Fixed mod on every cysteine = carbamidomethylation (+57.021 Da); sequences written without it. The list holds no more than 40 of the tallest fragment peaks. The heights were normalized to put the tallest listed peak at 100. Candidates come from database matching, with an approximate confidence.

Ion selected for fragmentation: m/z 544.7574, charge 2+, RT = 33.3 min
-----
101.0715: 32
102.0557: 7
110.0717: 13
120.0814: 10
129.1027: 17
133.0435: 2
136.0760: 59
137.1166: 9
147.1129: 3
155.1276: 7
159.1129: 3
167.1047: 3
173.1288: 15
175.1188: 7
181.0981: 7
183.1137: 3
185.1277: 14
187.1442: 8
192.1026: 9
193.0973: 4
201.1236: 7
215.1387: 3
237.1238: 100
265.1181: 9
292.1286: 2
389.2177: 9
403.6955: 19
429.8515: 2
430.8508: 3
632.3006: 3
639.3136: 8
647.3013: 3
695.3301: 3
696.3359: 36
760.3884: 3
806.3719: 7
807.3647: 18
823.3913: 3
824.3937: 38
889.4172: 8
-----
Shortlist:
#1 TYQGSYGFR[+10.0083] (confident)
Monoisotopic mass: 1087.4962 Da
Mass error: +3.7 ppm
Share of listed intensity explained: 69%
Cleavages seen: 5 of 8
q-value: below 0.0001
From protein: Cellular tumor antigen p53 (TP53, P04637)
Ions assigned:
-----
101.0715: 32 "Imm-Q"
102.0557: 7 "?"
110.0717: 13 "?"
120.0814: 10 "Imm-F"
129.1027: 17 "?"
133.0435: 2 "?"
136.0760: 59 "Imm-Y"
137.1166: 9 "?"
147.1129: 3 "?"
155.1276: 7 "?"
159.1129: 3 "?"
167.1047: 3 "?"
173.1288: 15 "?"
175.1188: 7 "?"
181.0981: 7 "?"
183.1137: 3 "?"
185.1277: 14 "y1"
187.1442: 8 "?"
192.1026: 9 "?"
193.0973: 4 "?"
201.1236: 7 "?"
215.1387: 3 "?"
237.1238: 100 "a2"
265.1181: 9 "b2"
292.1286: 2 "int YQ"
389.2177: 9 "y3"
403.6955: 19 "y7-H2O^2+"
429.8515: 2 "?"
430.8508: 3 "?"
632.3006: 3 "?"
639.3136: 8 "y5"
647.3013: 3 "?"
695.3301: 3 "?"
696.3359: 36 "y6"
760.3884: 3 "?"
806.3719: 7 "?"
807.3647: 18 "y7-NH3"
823.3913: 3 "?"
824.3937: 38 "y7"
889.4172: 8 "?"
-----

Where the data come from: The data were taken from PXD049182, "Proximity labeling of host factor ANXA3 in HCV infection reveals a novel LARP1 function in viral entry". Experimental condition: organism: Homo sapiens; hepatitis C virus; strain: Huh7.5; material: cell lysate streptavidin pull-down; extract: biotinylated proteins, streptavidin enrichment, in-gel trypsin digest. Enzyme: trypsin. Note that the data were acquired on Q Exactive with HCD fragmentation.